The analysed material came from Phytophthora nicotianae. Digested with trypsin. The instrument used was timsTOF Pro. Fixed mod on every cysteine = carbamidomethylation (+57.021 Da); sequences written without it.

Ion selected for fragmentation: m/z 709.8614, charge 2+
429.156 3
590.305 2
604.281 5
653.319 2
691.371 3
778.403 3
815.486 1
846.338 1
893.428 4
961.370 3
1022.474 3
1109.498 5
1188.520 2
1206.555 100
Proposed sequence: LVPSEDSTTQDVK
Estimated confidence: 0.99
Monoisotopic mass: 1417.6937 Da
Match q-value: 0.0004
Neutral mass: 1417.708 Da
Residues whose order the peaks leave open: T8-K13
Fragment ions: y12++ = 653.319, y6 = 691.371, y7 = 778.403, y8 = 893.428, y9 = 1022.474, y10 = 1109.498, y11 = 1206.555